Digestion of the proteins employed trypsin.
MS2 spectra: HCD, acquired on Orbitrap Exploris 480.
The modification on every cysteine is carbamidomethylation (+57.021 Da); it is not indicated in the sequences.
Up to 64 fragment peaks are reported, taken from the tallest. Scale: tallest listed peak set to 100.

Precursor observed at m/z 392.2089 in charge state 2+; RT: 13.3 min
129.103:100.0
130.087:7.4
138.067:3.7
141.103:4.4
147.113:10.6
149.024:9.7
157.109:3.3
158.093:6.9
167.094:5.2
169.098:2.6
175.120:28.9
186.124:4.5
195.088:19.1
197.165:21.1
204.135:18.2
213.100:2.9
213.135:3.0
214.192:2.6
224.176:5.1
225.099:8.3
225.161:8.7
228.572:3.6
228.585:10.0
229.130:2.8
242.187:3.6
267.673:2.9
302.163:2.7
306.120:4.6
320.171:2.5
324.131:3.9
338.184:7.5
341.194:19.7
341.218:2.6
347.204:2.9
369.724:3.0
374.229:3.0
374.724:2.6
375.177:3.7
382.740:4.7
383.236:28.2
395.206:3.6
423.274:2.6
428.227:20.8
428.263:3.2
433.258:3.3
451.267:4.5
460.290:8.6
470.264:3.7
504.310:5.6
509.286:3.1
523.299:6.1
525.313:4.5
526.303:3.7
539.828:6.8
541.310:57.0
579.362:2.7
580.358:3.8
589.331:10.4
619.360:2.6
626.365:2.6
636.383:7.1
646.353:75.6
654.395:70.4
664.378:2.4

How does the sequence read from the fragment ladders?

The precursor, m/z 392.2089 with charge state 2+, has neutral mass 782.403 Da.

y series from the C-terminal end, starting value H2O + H+ (19.018):
y1 175.120: +156.102 = R
y3 347.204: +172.084 = possibly A + T (order not shown)
y4 460.290: +113.086 = L/I
y5 589.331: +129.041 = E
y6 646.353: +57.022 = G
Step from the final y ion to the whole peptide (MH+): 137.06 = H

The b ladder begins at 1.007 (a proton) and is read from the N-terminus:
b2 195.088: +194.081 = possibly G + H (order not shown)
b3 324.131: +129.043 = E

Putting the steps together: HGEL<gap 172.084>R. This is not a full sequence. L = Leu or Ile.

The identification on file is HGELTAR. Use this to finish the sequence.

172.084: TA, 172.085 by calculation
The whole peptide comes to 782.404 Da, against 782.403 measured.

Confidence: 99%
Assigned peaks: 157.109: y1-H2O, 158.093: y1-NH3, 167.094: a2, 175.120: y1, 195.088: b2, 229.130: y2-NH3, 306.120: b3-H2O, 324.131: b3, 347.204: y3, 460.290: y4, 589.331: y5, 646.353: y6
Apparently also in the isolation window: KLLSHGK (2+), giving 147.113: y1, 204.135: y2, 242.187: b2, 341.194: y3, 428.227: y4, 541.310: y5, 579.362: b5, 636.383: b6, 654.395: y6